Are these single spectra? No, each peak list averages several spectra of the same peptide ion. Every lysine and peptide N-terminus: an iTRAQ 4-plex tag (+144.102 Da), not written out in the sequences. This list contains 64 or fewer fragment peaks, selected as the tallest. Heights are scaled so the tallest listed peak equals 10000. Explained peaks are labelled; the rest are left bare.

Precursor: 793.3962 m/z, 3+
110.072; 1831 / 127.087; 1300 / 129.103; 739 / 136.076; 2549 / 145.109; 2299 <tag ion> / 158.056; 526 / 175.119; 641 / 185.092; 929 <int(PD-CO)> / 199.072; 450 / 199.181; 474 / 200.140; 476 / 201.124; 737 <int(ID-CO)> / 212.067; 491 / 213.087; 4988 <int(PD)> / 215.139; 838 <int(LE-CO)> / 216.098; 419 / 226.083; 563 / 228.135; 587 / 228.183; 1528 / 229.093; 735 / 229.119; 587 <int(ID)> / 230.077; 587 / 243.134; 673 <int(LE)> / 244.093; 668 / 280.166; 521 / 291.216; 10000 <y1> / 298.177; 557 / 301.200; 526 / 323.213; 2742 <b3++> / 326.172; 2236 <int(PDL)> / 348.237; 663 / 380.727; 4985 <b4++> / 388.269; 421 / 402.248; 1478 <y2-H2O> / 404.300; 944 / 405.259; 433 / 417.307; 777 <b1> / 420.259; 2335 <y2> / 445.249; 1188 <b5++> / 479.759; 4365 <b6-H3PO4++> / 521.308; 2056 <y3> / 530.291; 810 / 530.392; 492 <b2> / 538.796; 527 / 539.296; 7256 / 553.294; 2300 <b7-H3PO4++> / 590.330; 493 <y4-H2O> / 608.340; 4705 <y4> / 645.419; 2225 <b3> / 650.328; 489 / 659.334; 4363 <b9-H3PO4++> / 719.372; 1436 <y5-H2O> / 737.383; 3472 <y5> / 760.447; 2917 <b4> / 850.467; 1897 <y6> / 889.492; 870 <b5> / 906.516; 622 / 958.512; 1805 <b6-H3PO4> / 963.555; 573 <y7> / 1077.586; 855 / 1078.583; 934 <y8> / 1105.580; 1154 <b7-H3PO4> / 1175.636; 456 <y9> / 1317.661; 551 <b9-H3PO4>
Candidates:
1. KIDDES(+79.97)FPDLLESTEK (0.99)
Formula: C93[13C]9H165N21[15N]3O38P | Monoisotopic mass: 2377.1667 Da | From protein: Uncharacterized protein MAL13P1.336 (MAL13P1.336, Q8ID39) | Location: 103-118 | Taxon: Plasmodium falciparum

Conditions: Sample: Plasmodium falciparum. Fragmentation = HCD.